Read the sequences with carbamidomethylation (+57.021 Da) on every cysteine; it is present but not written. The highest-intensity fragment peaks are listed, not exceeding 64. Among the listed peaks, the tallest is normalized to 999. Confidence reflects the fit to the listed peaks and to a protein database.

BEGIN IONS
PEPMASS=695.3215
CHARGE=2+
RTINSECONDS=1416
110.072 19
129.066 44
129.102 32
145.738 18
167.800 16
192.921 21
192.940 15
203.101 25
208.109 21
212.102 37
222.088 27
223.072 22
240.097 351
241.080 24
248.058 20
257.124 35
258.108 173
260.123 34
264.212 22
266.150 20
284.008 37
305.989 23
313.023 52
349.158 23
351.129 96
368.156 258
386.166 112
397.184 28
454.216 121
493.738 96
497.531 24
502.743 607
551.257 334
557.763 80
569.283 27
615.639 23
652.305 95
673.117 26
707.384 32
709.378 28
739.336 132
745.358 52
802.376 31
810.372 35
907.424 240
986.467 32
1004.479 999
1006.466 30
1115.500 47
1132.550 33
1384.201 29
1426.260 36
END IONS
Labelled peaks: {"y11": 1004.479, "y11^2": 502.743, "b2-18": 240.097, "y6": 551.257, "b3-18": 368.156, "y10": 907.424, "b2": 258.108, "y8": 739.336, "y10^2": 454.216, "b3": 386.166, "y11-18^2": 493.738, "y7": 652.305, "y12-18^2": 557.763, "y12-17": 1115.500, "int. QQ": 257.124, "y9": 810.372, "y3": 260.123, "y11-18": 986.467, "y4": 397.184, "y2": 203.101, "b2-17": 241.080, "int. PPA": 266.150, "imm. H": 110.072}
Best hit: EQQPPASTPGHGPS
How sure: 0.99
PTMs: none | Chemical formula: C58H88N18O22 | Calculated monoisotopic mass: 1388.6321 Da | Precursor mass error: -2.6 ppm | Bonds covered: 10 of 13 | Taxon: Homo sapiens | Observed mass: 1388.628 Da | Residues whose order the peaks leave open: E1-Q2, P9-G10, P13-S14

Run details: The sample was obtained from Homo sapiens. Method used for fragmentation: HCD.